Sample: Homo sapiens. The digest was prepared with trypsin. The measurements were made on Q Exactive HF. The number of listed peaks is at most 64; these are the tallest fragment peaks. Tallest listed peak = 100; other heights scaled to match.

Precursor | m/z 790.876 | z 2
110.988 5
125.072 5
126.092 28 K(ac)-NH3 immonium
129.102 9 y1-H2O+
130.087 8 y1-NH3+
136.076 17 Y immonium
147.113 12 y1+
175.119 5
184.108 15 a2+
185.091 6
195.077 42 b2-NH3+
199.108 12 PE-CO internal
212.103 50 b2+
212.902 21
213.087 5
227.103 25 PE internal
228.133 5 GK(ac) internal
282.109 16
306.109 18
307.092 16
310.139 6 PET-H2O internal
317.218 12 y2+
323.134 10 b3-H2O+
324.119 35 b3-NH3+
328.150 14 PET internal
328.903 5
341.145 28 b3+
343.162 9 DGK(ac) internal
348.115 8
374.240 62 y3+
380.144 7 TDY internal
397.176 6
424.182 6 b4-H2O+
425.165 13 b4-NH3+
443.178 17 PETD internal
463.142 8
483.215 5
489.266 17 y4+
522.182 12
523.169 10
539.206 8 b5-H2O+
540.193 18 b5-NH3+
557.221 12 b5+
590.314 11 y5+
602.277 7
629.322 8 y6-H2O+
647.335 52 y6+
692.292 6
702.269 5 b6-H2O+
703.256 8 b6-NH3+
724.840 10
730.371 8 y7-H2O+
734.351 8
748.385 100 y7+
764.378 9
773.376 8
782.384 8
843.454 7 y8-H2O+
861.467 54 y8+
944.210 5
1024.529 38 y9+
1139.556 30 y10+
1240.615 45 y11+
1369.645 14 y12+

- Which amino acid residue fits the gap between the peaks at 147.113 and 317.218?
  The gap is 170.105, which matches lysine (K) with acetylation, residue mass 170.106.

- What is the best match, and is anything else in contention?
  1) NPETDYLTGTDGK(ac)K	0.99

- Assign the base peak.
  The annotation at m/z 748.385 is y7+, which stands for the last 7 residues (TGTDGKK), charge 1+.

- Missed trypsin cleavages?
  No missed sites.

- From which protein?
  Aconitate hydratase, mitochondrial (ACO2, Q99798), residues 508 to 521.

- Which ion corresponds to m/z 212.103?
  The signal at m/z 212.103 is annotated b2+: the first 2 residues (NP), charge 1+.